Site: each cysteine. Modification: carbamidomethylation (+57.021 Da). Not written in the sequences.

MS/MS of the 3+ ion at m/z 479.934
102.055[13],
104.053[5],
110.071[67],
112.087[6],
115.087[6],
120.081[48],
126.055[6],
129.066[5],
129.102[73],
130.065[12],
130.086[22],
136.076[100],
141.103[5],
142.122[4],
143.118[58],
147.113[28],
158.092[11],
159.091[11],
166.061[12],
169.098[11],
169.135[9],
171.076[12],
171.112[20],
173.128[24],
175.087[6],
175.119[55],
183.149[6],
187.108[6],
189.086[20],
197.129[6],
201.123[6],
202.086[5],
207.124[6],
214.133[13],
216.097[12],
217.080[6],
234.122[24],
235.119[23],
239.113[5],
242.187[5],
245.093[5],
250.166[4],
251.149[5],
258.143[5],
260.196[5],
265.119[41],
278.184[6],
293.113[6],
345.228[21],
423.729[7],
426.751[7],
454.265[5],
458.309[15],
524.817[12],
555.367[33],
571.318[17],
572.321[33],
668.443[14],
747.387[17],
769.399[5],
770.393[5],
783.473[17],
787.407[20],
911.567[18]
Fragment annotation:
  136.076 immonium Y
  110.071 immonium H
  175.119 y1
  265.119 a2
  555.367 y5
  345.228 y3
  911.567 y8
  783.473 y7
  458.309 y4
  668.443 y6
  102.055 immonium E
  524.817 y9++
  158.092 y1-NH3
  293.113 b2
  112.087 immonium R-NH3
  278.184 y5++
  454.265 int KDIP
Rank 1: YEPHKDIPLGIR (confidence 99%)
Modified residues: none; Formula: C66H104N18O18; Calculated monoisotopic mass: 1436.7776 Da; Intensity explained: 40%; Backbone bonds with an ion: 9 of 11; Protein: Nuclear protein localization protein 4 homolog (DPMN_026873, A0A9D4LU73); Position in protein: 254-265; Residues whose order the peaks leave open: Y1-E2, G10-I11

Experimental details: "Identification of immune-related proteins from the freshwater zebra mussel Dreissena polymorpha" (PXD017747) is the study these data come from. Sample organism: Dreissena polymorpha. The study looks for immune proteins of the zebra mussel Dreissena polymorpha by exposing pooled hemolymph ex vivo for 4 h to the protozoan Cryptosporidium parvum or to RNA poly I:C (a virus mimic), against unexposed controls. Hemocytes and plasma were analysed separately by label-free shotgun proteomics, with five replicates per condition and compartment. Digestion was done with trypsin. Data were collected on Q Exactive HF.